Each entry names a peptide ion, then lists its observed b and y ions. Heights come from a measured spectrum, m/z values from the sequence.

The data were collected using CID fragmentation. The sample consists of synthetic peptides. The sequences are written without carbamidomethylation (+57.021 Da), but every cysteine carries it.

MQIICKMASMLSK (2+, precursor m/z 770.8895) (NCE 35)
[
234.145|0.09 (y2+)
260.106|0.47 (b2+)
347.229|0.12 (y3+)
373.190|0.53 (b3+)
387.704|0.06 (b6++)
478.269|0.12 (y4+)
486.274|0.19 (b4+)
488.742|0.06 (b8++)
528.256|0.16 (y9++)
532.258|0.06 (b9++)
565.301|0.38 (y5+)
584.798|0.16 (y10++)
636.339|0.56 (y6+)
641.340|0.72 (y11++)
646.305|0.16 (b5+)
654.321|0.12 (b11++)
697.837|0.22 (b12++)
705.369|0.28 (y12++)
895.474|0.38 (y8+)
905.441|0.19 (b7+)
976.478|0.16 (b8+)
1055.505|1.00 (y9+)
1063.510|0.09 (b9+)
1168.589|0.78 (y10+)
1194.550|0.09 (b10+)
1281.673|0.44 (y11+)
1307.634|0.19 (b11+)
1394.666|0.09 (b12+)
]

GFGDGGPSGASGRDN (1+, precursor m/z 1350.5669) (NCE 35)
[
860.386|0.05 (y9+)
917.407|0.02 (y10+)
974.429|1.00 (y11+)
1089.456|0.01 (y12+)
1103.486|0.03 (b13+)
1146.477|0.04 (y13+)
1218.513|0.23 (b14+)
]

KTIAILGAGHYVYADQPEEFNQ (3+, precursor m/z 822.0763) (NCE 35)
[
261.119|0.04 (y2+)
408.188|0.04 (y3+)
527.355|0.01 (b5+)
537.230|0.02 (y4+)
563.324|0.03 (b11++)
612.859|0.15 (b12++)
640.439|0.02 (b6+)
694.390|0.15 (b13++)
729.909|0.18 (b14++)
763.326|0.34 (y6+)
768.498|0.02 (b8+)
787.422|0.20 (b15++)
851.452|1.00 (b16++)
891.384|0.04 (y7+)
899.978|0.02 (b17++)
912.895|0.02 (y16++)
964.499|0.21 (b18++)
969.437|0.02 (y17++)
1006.411|0.03 (y8+)
1029.021|0.56 (b19++)
1061.497|0.01 (y19++)
1077.448|0.04 (y9+)
1102.555|0.58 (b20++)
1159.576|0.40 (b21++)
1224.710|0.03 (b12+)
1240.512|0.04 (y10+)
]

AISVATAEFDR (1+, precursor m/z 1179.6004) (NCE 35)
[
371.229|0.02 (b4+)
437.214|1.00 (y3+)
442.266|0.12 (b5+)
543.314|0.09 (b6+)
566.257|0.24 (y4+)
614.351|0.10 (b7+)
637.294|0.42 (y5+)
738.342|0.45 (y6+)
743.393|0.17 (b8+)
809.379|0.49 (y7+)
890.462|0.10 (b9+)
908.447|0.55 (y8+)
995.479|0.46 (y9+)
1005.489|0.24 (b10+)
1108.563|0.18 (y10+)
]

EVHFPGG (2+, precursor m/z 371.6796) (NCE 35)
[
133.061|0.50 (y2+)
229.118|0.25 (b2+)
230.114|0.67 (y3+)
257.624|0.12 (y5++)
305.653|0.25 (b5++)
307.158|0.08 (y6++)
334.164|1.00 (b6++)
366.177|0.62 (b3+)
377.182|0.12 (y4+)
513.246|0.38 (b4+)
514.241|0.50 (y5+)
610.298|0.17 (b5+)
613.309|0.08 (y6+)
667.320|0.17 (b6+)
]